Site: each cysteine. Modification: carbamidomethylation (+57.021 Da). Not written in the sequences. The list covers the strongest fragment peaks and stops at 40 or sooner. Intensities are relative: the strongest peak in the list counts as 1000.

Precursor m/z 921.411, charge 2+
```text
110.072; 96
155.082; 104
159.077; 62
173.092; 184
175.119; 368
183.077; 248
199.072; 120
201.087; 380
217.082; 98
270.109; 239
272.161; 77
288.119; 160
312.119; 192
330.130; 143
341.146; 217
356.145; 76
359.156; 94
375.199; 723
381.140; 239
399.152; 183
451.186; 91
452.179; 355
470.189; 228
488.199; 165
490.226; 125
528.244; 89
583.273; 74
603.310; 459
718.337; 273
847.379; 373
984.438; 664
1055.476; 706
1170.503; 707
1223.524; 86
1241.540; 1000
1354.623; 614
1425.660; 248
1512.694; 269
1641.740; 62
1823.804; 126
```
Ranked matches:
#1 EAESALADAHEDLDAER (99%)
PTMs: none | Chemical formula: C74H116N22O33 | Calculated monoisotopic mass: 1840.8075 Da | Backbone bonds with an ion: 14 of 16 | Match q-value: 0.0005 | Precursor neutral mass: 1840.807 Da | Order not fixed by the main ion series: E1-A2, A15-E16
Labelled peaks: 1241.540 = y11, 375.199 = y3, 1170.503 = y10, 1055.476 = y9, 984.438 = y8, 1354.623 = y12, 603.310 = y5, 201.087 = b2, 847.379 = y7, 175.119 = y1, 718.337 = y6, 1512.694 = y14, 1425.660 = y13, 183.077 = b2-H2O, 270.109 = AES-H2O internal, 470.189 = b5-H2O, 312.119 = b3-H2O, 173.092 = a2, 399.152 = b4-H2O, 488.199 = b5, 288.119 = AES internal, 330.130 = b3, 490.226 = y4, 199.072 = ES-H2O internal, 217.082 = ES internal, 110.072 = H immonium, 359.156 = AESA internal, 528.244 = y9(2+), 1223.524 = y11-H2O, 272.161 = SAL internal, 583.273 = b6-H2O, 159.077 = SA internal, 1641.740 = y15

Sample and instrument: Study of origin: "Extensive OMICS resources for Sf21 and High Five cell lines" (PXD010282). Organisms in this study: Spodoptera frugiperda and Trichoplusia ni. Conditions of this sample: strain: Sf21; material: cells; extract: tryptic peptides, high pH reversed-phase prefractionated; method: MaxQuant Andromeda peak list, HCD FTMS. Digestion was done with trypsin. The peak lists were processed by MaxQuant, which moves fragments of known charge to their 1+ m/z.